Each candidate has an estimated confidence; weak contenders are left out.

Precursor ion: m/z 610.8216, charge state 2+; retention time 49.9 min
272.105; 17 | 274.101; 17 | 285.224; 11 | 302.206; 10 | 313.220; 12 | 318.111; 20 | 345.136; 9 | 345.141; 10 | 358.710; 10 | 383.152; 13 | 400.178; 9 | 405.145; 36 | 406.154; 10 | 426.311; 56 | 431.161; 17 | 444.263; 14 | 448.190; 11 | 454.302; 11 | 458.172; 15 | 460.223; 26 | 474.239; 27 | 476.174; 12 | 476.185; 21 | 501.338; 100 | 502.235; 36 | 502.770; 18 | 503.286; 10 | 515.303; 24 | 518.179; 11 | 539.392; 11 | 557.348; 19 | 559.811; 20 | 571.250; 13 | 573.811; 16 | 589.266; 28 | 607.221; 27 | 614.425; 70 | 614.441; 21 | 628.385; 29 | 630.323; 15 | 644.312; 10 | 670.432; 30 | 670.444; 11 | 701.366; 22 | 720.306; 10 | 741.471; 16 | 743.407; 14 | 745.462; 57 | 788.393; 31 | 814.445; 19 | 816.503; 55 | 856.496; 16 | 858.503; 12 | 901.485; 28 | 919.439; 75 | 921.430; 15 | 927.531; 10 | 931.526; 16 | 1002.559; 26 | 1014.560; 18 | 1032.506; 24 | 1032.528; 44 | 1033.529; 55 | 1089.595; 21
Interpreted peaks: {"y3 +LLG": 302.206, "y5 +KA": 501.338, "y6 +L": 614.425, "y7 +M": 745.462, "y8 +A": 816.503, "y9 +D": 931.526, "y10 +A": 1002.559, "y11 +S": 1089.595, "b4": 405.145, "b5 +A": 476.185, "b6 +M": 607.221, "b7 +L": 720.306, "b9 +KA": 919.439, "b9^2+": 460.223, "b10 +L": 1032.528, "b3-H2O": 272.105, "b5-H2O": 458.172, "a5": 448.190, "DAM internal": 318.111, "SADA internal": 345.141, "LKAL internal": 426.311, "AMLK internal": 444.263, "b10 iso1": 1033.529}
Best match: MSADAMLKALLG (99%)
Modified residues: none | Calculated mass: 1219.6305 Da | Mass error: -1.5 ppm | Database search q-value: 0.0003 | Precursor neutral mass: 1219.629 Da | Order taken from the database: K8-A9, L11-G12

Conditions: Organism(s): Mus musculus. The sample: material: muscle; extract: endogenous peptide extract. Take into account that no protease digestion was applied to these peptides. Instrument for these spectra: timsTOF HT.